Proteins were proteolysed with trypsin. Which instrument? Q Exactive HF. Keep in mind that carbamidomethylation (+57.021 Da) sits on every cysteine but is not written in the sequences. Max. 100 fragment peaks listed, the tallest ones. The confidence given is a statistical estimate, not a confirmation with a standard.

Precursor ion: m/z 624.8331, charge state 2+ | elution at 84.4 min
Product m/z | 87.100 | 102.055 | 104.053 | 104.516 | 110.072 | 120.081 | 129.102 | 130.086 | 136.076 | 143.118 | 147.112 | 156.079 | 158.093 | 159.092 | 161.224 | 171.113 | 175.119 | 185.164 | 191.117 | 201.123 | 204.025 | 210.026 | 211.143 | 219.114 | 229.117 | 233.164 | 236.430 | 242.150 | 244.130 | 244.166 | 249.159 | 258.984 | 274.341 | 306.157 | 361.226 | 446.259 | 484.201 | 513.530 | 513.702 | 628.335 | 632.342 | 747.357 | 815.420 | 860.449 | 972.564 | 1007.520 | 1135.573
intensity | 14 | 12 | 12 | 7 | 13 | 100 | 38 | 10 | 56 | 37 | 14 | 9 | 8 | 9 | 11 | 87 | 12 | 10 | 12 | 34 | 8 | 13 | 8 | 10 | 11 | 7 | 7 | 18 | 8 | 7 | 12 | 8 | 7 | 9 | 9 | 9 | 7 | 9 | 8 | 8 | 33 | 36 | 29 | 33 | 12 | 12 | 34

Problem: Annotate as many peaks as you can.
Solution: 102.055 [E immonium]; 120.081 [F immonium]; 129.102 [y1-H2O]; 130.086 [y1-NH3]; 143.118 [a2]; 147.112 [y1]; 159.092 [W immonium]; 171.113 [b2]; 191.117 [internal-AF-CO]; 201.123 [internal-LD-CO]; 219.114 [internal-AF]; 229.117 [internal-LD]; 242.150 [b3]; 446.259 [y4]; 632.342 [y5]; 747.357 [y6]; 860.449 [y7]; 1007.520 [y8]; 1135.573 [y10]

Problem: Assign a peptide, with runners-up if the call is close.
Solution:
1. IGAFLDWGLEK, probability 99%

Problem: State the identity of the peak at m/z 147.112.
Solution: It is y1 at m/z 147.112: the last residue (K), charge 1+.